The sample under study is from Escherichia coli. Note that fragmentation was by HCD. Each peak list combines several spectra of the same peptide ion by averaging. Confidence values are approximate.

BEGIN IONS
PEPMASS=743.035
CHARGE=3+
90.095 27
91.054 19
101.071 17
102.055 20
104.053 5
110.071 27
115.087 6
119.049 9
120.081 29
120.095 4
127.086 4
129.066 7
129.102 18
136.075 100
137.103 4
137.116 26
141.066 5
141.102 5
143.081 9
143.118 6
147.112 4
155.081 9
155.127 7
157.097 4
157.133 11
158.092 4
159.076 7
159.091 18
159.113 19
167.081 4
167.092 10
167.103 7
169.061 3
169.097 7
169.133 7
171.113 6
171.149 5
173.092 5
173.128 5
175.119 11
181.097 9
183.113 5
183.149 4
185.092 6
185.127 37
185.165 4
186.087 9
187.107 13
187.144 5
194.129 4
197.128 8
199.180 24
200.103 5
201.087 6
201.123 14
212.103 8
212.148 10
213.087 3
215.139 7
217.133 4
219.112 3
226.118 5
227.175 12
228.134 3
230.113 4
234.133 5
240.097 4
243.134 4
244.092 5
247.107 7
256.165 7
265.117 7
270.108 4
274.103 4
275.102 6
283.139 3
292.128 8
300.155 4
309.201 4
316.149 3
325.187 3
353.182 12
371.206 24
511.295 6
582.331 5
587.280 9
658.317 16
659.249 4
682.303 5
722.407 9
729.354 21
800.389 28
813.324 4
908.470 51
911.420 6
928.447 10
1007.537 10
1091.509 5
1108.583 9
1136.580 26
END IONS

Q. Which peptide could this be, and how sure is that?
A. LLDR(+10)VDADVEYQAAASEWR(+10)
How sure: 99%

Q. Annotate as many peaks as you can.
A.
m/z 185.13: y1
m/z 371.21: y2
m/z 587.28: y4
m/z 658.32: y5
m/z 729.35: y6
m/z 800.39: y7
m/z 928.45: y8
m/z 1091.51: y9
m/z 227.18: b2
m/z 722.41: b6
m/z 908.47: b8
m/z 1007.54: b9
m/z 1136.58: b10
m/z 911.42: y8-NH3
m/z 199.18: a2
m/z 1108.58: a10
m/z 212.10: int AAS-H2O
m/z 230.11: int AAS
m/z 101.07: imm(Q)
m/z 102.06: imm(E)
m/z 136.08: imm(Y)
m/z 159.09: imm(W)

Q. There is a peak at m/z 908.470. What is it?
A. Peak at m/z 908.470, assigned b8: the first 8 residues (LLDRVDAD), charge 1+.

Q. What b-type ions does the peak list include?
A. b2, b6, b8, b9 and b10.